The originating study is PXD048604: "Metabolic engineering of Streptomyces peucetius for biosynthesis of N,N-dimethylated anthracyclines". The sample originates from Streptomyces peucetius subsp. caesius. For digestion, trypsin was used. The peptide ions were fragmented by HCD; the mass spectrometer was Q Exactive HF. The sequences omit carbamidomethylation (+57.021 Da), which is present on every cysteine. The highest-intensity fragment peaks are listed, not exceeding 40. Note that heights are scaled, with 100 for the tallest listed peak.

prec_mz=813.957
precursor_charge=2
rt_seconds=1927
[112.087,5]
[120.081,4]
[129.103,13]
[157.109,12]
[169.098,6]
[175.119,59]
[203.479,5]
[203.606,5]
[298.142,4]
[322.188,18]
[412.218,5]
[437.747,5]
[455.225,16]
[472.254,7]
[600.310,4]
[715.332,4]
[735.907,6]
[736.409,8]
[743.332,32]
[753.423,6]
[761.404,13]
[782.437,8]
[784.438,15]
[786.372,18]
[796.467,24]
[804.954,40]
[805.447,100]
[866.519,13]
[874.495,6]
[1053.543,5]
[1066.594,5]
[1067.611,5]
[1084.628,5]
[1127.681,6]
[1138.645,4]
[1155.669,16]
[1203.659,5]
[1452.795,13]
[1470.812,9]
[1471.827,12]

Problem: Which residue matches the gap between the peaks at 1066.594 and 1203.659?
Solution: With a residue mass of 137.059, histidine (H) matches the gap of 137.065.

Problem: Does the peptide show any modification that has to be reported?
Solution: No, none to report.

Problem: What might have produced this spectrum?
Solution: RPVAHAELPLAPAER [99%]

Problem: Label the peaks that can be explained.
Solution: 112.087 = R-NH3 immonium, 157.109 = y1-H2O, 169.098 = AP internal, 175.119 = y1, 298.142 = PAE internal, 437.747 = b8++, 455.225 = y4-NH3, 472.254 = y4, 735.907 = y14++, 736.409 = y7-NH3, 753.423 = y7, 761.404 = b7, 804.954 = precursor-H2O++, 805.447 = precursor-NH3++, 866.519 = y8, 874.495 = b8, 1066.594 = y10, 1067.611 = b10-NH3, 1084.628 = b10, 1138.645 = b11-NH3, 1155.669 = b11, 1203.659 = y11, 1452.795 = b14, 1470.812 = y14, 1471.827 = y14 isotope